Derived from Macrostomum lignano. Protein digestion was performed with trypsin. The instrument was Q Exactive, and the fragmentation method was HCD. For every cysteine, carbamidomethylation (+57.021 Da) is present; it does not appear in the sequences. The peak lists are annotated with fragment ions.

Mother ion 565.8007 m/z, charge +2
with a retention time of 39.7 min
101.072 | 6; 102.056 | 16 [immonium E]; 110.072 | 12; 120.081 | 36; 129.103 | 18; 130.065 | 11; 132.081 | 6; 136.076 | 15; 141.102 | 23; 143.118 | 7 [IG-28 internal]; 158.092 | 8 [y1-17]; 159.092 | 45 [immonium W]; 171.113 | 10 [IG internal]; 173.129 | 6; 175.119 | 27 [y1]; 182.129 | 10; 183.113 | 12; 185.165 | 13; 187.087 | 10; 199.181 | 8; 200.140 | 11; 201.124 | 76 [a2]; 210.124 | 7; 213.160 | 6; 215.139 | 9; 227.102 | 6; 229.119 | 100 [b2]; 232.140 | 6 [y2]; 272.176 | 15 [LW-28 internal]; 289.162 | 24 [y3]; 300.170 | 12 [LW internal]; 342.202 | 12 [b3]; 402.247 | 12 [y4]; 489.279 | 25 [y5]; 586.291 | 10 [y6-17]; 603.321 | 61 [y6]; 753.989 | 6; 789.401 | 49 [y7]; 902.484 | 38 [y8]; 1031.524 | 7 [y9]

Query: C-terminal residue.
Arginine, R.

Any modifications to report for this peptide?
Nope.

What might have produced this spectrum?
VELWNSIGGR
Confidence: 99%

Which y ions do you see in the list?
y1, y2, y3, y4, y5, y6, y7, y8 and y9.

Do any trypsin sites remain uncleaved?
It has none.

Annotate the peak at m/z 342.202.
m/z 342.202 is identified as b3, representing the first 3 residues (VEL), charge 1+.